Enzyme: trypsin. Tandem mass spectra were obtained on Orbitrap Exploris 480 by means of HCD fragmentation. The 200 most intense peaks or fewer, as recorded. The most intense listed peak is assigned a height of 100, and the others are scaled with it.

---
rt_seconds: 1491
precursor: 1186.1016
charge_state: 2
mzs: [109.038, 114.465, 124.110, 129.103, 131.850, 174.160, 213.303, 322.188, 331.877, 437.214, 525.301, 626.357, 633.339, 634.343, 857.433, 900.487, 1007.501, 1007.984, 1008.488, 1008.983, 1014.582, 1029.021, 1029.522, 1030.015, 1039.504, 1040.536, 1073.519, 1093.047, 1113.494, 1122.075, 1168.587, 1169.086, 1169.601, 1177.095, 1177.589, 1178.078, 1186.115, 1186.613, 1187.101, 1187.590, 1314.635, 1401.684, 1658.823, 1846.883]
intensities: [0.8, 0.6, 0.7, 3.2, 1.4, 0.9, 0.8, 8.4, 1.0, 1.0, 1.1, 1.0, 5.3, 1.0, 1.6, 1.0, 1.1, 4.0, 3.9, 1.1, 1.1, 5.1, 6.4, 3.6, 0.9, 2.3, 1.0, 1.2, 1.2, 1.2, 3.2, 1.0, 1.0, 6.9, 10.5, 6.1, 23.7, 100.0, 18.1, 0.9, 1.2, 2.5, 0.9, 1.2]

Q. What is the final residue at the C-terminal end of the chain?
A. Arginine, written R.

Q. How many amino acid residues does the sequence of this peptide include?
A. Its length is 22 residues.

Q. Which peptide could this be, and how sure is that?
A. EGKPLTSGSISLQSESHPVDFR (confident)

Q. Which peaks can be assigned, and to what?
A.
322.188 → y2
437.214 → y3
525.301 → b5
626.357 → b6
633.339 → y5
634.343 → y5 iso1
857.433 → b9
1029.021 → y19 2+
1029.522 → y19 2+ iso1
1030.015 → y19 2+ iso2
1040.536 → b11-NH3
1073.519 → y9
1093.047 → y20 2+
1177.095 → p-H2O 2+
1177.589 → p-H2O 2+ iso1
1314.635 → y11
1401.684 → y12
1658.823 → y15
1846.883 → y17

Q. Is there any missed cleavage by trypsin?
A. No, none.

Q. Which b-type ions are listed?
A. b5, b6 and b9.

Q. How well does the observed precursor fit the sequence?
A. The calculated m/z comes out at 1186.0981, for an error of +3.0 ppm.